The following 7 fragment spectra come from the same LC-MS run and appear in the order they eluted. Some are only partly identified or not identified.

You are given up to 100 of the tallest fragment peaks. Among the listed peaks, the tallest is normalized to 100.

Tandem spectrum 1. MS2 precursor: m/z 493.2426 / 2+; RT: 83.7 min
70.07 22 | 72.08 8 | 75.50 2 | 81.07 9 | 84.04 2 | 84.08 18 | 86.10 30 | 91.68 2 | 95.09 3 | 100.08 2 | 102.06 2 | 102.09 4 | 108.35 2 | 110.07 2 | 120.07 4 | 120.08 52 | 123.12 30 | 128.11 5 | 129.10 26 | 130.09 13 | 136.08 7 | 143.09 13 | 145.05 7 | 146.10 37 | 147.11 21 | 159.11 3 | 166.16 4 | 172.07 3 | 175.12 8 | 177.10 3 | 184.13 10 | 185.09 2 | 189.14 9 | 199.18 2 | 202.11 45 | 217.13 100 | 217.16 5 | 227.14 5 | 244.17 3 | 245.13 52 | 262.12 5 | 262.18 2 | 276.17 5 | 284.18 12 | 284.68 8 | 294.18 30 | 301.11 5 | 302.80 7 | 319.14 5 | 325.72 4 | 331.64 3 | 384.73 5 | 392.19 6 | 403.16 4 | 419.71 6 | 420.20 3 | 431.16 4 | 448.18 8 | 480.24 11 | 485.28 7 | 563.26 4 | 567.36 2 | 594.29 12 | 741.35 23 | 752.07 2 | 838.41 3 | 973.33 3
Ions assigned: no ion series assigned
Candidates, best first: no confident match
Observed mass: 984.471 Da

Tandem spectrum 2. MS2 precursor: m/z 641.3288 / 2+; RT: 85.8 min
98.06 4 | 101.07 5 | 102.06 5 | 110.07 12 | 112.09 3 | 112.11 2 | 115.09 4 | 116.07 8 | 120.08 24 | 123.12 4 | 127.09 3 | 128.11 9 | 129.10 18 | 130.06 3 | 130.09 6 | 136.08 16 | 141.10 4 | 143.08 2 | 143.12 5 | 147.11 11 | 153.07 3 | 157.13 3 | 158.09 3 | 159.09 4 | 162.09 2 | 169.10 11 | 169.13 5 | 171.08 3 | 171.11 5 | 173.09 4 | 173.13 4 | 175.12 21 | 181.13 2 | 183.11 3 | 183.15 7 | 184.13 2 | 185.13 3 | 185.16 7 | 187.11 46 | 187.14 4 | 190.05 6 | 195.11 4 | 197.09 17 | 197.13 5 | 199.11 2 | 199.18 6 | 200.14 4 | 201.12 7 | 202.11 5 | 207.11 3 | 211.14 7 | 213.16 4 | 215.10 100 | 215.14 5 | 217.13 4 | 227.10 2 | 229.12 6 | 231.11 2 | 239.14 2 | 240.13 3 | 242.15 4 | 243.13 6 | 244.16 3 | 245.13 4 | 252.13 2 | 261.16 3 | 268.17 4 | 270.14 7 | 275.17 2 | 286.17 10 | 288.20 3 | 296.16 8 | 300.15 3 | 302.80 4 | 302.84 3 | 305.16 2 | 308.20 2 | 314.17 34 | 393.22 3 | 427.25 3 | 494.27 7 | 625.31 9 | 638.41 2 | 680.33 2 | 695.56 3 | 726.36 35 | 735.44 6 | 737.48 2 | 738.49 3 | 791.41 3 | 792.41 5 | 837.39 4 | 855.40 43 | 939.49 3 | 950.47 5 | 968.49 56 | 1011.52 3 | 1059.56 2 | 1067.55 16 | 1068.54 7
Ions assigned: [(175.12, "y1 +R"), (393.22, "y3 +AF"), (494.27, "y4 +T"), (625.31, "y5 +M"), (726.36, "y6 +T"), (855.40, "y7 +E"), (968.49, "y8 +L"), (1067.55, "y9 +V"), (215.10, "b2 +(+42.01)-TA"), (314.17, "b3 +V"), (427.25, "b4 +L"), (158.09, "y1-NH3"), (305.16, "y2-NH3"), (837.39, "y7-H2O"), (950.47, "y8-H2O"), (197.09, "b2-H2O"), (296.16, "b3-H2O"), (116.07, "a1"), (187.11, "a2"), (286.17, "a3"), (143.12, "int AV-CO"), (171.11, "int AV"), (173.09, "int TA"), (185.16, "int VL-CO"), (213.16, "int VL"), (215.14, "int LE-CO"), (243.13, "int LE"), (102.06, "imm(E)"), (112.09, "imm(R-NH3)"), (120.08, "imm(F)")]
Candidates, best first:
1. (+42.01)-TAVLETMTAFR (prob. 70%)
Observed mass: 1280.643 Da

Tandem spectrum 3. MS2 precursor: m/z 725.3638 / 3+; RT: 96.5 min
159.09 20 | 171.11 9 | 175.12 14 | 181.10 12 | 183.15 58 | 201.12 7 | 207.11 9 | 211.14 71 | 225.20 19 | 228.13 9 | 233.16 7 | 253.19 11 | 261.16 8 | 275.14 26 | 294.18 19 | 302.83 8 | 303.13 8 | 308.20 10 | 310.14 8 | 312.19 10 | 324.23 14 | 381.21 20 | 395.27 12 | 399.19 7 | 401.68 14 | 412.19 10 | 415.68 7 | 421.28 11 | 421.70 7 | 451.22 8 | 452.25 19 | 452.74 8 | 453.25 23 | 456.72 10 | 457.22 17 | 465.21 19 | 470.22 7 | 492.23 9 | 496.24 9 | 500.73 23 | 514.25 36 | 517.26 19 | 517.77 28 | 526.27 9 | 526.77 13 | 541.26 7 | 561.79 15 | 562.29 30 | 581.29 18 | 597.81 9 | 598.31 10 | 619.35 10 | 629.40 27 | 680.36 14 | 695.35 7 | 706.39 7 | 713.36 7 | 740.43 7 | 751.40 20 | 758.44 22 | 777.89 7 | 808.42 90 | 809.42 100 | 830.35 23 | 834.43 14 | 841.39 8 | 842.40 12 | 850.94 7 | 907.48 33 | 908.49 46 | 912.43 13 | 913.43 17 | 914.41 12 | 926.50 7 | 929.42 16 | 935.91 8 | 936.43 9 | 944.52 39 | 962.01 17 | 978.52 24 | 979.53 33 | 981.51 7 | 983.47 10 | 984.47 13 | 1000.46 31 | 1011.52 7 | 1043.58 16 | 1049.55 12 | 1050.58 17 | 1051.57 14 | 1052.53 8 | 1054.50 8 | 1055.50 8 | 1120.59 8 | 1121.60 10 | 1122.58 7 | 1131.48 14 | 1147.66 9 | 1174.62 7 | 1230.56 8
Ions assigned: no ion series assigned
Candidates, best first: unassigned
Observed mass: 2173.070 Da

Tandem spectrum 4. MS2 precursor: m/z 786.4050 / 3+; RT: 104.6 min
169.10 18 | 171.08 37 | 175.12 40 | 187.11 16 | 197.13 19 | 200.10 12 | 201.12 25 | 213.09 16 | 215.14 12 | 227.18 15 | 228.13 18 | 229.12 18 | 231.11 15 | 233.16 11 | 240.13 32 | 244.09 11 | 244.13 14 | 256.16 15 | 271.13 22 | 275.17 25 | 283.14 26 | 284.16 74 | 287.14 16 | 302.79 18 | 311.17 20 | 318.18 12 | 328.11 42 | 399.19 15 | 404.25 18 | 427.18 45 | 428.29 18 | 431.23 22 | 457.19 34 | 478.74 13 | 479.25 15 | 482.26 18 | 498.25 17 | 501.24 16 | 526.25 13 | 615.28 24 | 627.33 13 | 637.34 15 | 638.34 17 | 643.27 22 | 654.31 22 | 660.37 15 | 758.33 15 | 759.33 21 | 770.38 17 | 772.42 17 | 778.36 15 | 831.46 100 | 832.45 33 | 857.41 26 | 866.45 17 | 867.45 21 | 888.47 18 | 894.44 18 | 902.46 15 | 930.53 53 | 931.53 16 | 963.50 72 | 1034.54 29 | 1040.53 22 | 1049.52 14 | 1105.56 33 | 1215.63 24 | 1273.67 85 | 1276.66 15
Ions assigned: [(404.25, "y4"), (638.34, "y6 +SF"), (866.45, "y8 +DL"), (963.50, "y9 +P"), (482.26, "y9²⁺"), (1034.54, "y10 +A"), (1105.56, "y11 +A"), (1273.67, "y13 +PA"), (637.34, "y13²⁺"), (171.08, "b2 +(+26.02)-SG"), (284.16, "b3 +L"), (431.23, "b4 +F"), (758.33, "b7 +PDD"), (857.41, "b8 +V"), (187.11, "y2-NH3"), (256.16, "a3"), (240.13, "int PAA"), (328.11, "int PDD"), (427.18, "int PDDV"), (526.25, "int PDDVV"), (654.31, "int PDDVVQ")]
Candidates, best first:
1. (+26.02)-SGLFPDDVVQPAAAPDLSFSLGK (prob. 85%)
PTMs: an acetaldehyde adduct on the N-terminus
Protein match: Myosin XVB (Myo15b, I7HPW8)
Protein's organism: Mus musculus
Observed mass: 2356.193 Da
Order taken from the database: S1-G2, P5-D7, V9-Q10, P11-A12, D16-L17, S18-F19, S20-K23

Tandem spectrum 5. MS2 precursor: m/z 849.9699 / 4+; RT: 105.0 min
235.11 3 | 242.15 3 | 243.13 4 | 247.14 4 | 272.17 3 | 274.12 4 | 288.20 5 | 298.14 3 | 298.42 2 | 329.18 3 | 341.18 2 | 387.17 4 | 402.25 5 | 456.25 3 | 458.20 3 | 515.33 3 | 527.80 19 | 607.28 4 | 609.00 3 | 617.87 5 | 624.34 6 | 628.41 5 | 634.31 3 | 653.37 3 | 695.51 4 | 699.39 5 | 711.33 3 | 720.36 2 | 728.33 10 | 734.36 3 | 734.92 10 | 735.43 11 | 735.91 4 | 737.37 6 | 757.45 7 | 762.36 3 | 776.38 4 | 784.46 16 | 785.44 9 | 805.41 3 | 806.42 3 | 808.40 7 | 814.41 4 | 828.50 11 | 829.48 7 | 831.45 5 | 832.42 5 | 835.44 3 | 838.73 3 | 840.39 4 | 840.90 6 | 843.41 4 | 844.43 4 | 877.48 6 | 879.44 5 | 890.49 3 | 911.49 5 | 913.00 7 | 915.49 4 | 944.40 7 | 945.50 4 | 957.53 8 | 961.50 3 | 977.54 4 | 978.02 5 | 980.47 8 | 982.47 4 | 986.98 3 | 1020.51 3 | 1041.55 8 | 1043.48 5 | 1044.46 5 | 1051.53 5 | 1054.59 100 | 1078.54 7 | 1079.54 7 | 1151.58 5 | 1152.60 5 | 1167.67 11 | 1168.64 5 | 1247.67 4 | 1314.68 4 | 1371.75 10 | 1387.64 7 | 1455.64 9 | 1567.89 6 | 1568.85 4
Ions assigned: [(288.20, "y2 +LR"), (402.25, "y3 +N"), (515.33, "y4 +L"), (628.41, "y5 +L"), (757.45, "y6 +E"), (828.50, "y7 +A"), (957.53, "y8 +E"), (1054.59, "y9 +P"), (527.80, "y9²⁺"), (1167.67, "y10 +L"), (1371.75, "y12 +GF"), (247.14, "b2 +FV"), (911.49, "b9"), (456.25, "b9²⁺"), (617.87, "b12²⁺ +PIL"), (699.39, "b13²⁺ +Y"), (734.92, "b14²⁺ +A"), (1567.89, "b15 +V"), (784.46, "b15²⁺"), (877.48, "b16²⁺ +W"), (913.00, "b17²⁺ +A"), (609.00, "b17³⁺"), (977.54, "b18²⁺ +E"), (1041.55, "b20²⁺ +AG"), (235.11, "int YA"), (243.13, "int EL"), (298.14, "int PEA"), (387.17, "int WAE"), (458.20, "int WAEA")]
Candidates, best first:
1. FVLSKGHAAPILYAVWAEAGFLPEAELLNLR with an M+1 precursor (prob. 99%)
PTMs: none
Protein match: Transketolase (Tkt, P40142)
Protein's organism: Mus musculus
Observed mass: 3395.850 Da (M+1 peak)
Order taken from the database: F1-V2, L3-A9, P10-L12, L30-R31

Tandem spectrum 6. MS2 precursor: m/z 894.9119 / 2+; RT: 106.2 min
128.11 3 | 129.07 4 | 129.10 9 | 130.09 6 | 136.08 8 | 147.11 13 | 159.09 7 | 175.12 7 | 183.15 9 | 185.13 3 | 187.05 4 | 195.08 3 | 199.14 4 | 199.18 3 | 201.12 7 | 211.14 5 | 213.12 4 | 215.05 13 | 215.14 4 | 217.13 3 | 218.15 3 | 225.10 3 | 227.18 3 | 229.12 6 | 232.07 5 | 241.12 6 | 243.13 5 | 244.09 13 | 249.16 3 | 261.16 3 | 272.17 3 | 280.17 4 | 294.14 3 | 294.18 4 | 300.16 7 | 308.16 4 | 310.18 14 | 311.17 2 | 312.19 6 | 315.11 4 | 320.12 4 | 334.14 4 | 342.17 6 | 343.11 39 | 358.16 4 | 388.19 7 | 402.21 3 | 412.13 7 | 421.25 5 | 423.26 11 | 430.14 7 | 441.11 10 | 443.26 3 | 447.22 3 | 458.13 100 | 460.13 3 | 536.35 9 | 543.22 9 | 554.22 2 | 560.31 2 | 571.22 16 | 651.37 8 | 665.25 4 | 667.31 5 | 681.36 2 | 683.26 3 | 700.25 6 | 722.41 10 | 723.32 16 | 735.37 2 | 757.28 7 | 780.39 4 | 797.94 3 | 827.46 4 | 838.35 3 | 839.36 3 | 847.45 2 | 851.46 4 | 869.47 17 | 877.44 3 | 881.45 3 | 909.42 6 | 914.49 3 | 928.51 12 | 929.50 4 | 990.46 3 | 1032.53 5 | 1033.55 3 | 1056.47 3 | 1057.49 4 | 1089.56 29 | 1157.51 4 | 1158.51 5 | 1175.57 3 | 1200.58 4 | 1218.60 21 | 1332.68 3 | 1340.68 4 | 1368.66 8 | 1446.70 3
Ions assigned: [(147.11, "y1 +K"), (310.18, "y2 +Y"), (423.26, "y3 +L"), (536.35, "y4 +L"), (651.37, "y5 +D"), (722.41, "y6 +A"), (869.47, "y7 +F"), (1032.53, "y8 +Y"), (1089.56, "y9 +G"), (1218.60, "y10 +E"), (1446.70, "y12 +DL"), (215.05, "b2 +C(+39.99)A"), (343.11, "b3 +Q"), (458.13, "b4 +D"), (571.22, "b5 +L"), (757.28, "b7 +EG"), (129.10, "y1-H2O"), (130.09, "y1-NH3"), (851.46, "y7-H2O"), (1200.58, "y10-H2O"), (441.11, "b4-NH3"), (187.05, "a2"), (315.11, "a3"), (430.14, "a4"), (543.22, "a5"), (199.18, "int LL-CO"), (201.12, "int DL-CO"), (215.14, "int LE-CO"), (227.18, "int LL"), (229.12, "int DL"), (243.13, "int LE"), (244.09, "int QD"), (300.16, "int LEG"), (334.14, "int FAD"), (358.16, "int DLE"), (136.08, "imm(Y)")]
Candidates, best first:
1. C(+39.99)AQDLEGYFADLLYK (prob. 75%)
Observed mass: 1787.809 Da

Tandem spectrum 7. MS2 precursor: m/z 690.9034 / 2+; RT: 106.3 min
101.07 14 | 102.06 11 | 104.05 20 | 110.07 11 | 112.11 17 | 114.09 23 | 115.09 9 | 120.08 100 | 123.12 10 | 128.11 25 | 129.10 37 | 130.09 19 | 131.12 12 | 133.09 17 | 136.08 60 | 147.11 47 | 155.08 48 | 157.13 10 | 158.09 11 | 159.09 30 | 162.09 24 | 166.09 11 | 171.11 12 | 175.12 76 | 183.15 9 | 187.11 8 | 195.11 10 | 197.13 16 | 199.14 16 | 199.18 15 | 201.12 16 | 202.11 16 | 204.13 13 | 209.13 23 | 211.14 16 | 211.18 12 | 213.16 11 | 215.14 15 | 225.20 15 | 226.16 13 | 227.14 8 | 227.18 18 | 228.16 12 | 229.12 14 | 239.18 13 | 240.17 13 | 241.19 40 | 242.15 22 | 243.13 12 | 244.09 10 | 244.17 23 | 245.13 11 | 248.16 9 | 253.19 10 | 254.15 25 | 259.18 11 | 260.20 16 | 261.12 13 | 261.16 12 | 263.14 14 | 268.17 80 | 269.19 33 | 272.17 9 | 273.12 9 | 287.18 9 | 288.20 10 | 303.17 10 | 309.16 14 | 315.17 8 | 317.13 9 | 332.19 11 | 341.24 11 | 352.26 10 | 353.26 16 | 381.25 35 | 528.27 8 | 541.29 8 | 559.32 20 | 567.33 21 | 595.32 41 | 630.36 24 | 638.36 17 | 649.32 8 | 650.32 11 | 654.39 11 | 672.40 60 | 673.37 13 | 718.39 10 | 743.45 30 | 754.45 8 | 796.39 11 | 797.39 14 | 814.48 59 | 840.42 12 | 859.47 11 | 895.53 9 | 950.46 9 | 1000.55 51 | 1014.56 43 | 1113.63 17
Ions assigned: [(175.12, "y1 +R"), (559.32, "y5"), (630.36, "y6 +A"), (743.45, "y7 +L"), (814.48, "y8 +A"), (1000.55, "y9 +W"), (1113.63, "y10 +L"), (155.08, "b2 +(+26.02)-AG"), (268.17, "b3 +L"), (381.25, "b4 +L"), (567.33, "b5 +W"), (638.36, "b6 +A"), (158.09, "y1-NH3"), (240.17, "a3"), (353.26, "a4"), (102.06, "imm(E)"), (159.09, "imm(W)")]
Candidates, best first:
1. (+26.02)-AGLLWALAAALER (prob. 90%)
PTMs: an acetaldehyde adduct on the N-terminus
Protein match: Aldehyde dehydrogenase family 16 member A1 (Aldh16a1, Q571I9)
Protein's organism: Mus musculus
Observed mass: 1379.792 Da
Order taken from the database: A1-G2, A9-E12

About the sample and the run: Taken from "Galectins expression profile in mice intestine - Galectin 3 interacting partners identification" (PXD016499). Sample: Mus musculus. Sample conditions: strain: C57BL/6; material: jejunum enterocytes. Digested with trypsin. These are HCD spectra.